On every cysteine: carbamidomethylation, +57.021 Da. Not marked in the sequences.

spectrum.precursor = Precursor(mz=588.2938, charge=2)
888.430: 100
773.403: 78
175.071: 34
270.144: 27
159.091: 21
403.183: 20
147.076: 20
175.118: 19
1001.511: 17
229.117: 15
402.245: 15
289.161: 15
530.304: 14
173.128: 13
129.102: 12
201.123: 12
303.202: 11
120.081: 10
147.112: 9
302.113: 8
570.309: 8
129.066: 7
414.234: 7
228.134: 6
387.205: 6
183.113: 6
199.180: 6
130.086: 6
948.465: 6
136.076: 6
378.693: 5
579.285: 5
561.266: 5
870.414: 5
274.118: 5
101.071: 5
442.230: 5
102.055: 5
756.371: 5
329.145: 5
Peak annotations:
y1 +R 175.118
y2 +N 289.161
y3 +I 402.245
y4 +Q 530.304
y6 +WG 773.403
y6++ 387.205
y7 +D 888.430
y8 +I 1001.511
b2 +SS 175.071
b4 +ID 403.183
y6-NH3 756.371
y6-NH3++ 378.693
b3-H2O 270.144
a2 147.076
prec-H2O++ 579.285
internal-SI-CO 173.128
internal-SI-H2O 183.113
internal-SI 201.123
internal-IN 228.134
internal-ID 229.117
internal-DW-CO 274.118
internal-DW 302.113
imm. Q 101.071
imm. W 159.091
Candidates:
* SSIDWGQINR (very strong, 99%)
Modified residues: none | Calculated mass: 1174.5731 Da | Precursor mass error: -0.0 ppm | Share of listed intensity explained: 81% | Bonds covered: 7 of 9 | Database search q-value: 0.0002 | Protein: Uncharacterized protein (AXG93_2587s1150, A0A176WQK5) | Position in protein: 367-376 | Species: Marchantia polymorpha | Precursor neutral mass: 1174.573 Da | Residues the ladder does not order: W5-G6

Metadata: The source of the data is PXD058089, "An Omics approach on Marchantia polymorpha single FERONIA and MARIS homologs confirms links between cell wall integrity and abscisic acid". The sample analysed here came from Marchantia polymorpha. Recorded for this sample: run type: fraction series; material: thallus with rhizoids; pooled conditions: Tak-1, Tak-2, Mpfer-1, Mpmri-1; extract: strong cation exchange fractionation; fraction: SCX fraction 6. The protease here was trypsin. The mass spectrometer used was Q Exactive Plus, with HCD as the fragmentation method.